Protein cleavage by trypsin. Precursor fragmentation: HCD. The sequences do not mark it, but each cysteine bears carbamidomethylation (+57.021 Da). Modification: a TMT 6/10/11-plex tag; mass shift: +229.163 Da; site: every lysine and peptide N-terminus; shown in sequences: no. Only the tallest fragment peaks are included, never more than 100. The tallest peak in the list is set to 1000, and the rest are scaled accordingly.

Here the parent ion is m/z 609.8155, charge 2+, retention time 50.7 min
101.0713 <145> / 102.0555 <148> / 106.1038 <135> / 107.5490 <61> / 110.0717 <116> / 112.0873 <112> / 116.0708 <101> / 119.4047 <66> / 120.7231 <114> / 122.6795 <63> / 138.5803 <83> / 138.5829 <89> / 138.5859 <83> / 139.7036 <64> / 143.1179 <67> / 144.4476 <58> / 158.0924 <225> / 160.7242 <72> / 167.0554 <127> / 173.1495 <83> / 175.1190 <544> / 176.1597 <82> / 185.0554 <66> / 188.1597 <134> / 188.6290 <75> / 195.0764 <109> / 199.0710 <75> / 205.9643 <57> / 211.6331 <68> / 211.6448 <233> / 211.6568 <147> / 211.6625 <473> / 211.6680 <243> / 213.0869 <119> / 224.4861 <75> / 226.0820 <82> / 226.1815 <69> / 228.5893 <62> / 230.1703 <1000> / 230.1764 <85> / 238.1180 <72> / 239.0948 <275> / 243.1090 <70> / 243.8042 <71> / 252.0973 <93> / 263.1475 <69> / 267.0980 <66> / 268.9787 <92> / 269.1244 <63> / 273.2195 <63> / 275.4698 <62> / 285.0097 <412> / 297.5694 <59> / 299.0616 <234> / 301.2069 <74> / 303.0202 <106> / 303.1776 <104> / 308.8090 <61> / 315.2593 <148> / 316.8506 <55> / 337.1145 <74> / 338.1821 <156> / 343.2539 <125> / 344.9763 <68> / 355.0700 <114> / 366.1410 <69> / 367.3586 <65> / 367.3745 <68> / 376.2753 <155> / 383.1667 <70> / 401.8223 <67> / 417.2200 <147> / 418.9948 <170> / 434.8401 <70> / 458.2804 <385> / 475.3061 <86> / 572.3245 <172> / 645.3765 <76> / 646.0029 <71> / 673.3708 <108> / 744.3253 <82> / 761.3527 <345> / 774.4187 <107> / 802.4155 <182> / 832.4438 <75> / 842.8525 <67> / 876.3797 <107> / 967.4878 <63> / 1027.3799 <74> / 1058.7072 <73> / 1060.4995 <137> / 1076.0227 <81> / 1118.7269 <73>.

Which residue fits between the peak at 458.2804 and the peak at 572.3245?
The spacing comes out at 114.0441. That corresponds to asparagine (N), residue mass 114.0429.

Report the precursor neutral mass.
Computed: 1217.616 Da. Method: (m/z − 1.00728) × 2.

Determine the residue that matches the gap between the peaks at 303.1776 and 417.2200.
The match is asparagine (N): gap 114.0424, residue mass 114.0429.

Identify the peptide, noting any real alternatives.
1) IDNTENQR, probability 0.99

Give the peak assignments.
[(175.12, "y1"), (303.18, "y2"), (417.22, "y3"), (761.35, "y6"), (876.38, "y7"), (343.25, "b1"), (458.28, "b2"), (572.32, "b3"), (673.37, "b4"), (802.42, "b5"), (158.09, "y1-NH3"), (744.33, "y6-NH3"), (315.26, "a1"), (645.38, "a4"), (774.42, "a5"), (101.07, "Q immonium"), (102.06, "E immonium"), (112.09, "R-NH3 immonium"), (230.17, "whole tag")]

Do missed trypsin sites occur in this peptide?
It has none.

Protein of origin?
Probable N-acetyltransferase san (san, Q9NHD5), residues 63 to 70.

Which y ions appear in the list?
y1, y2, y3, y6 and y7.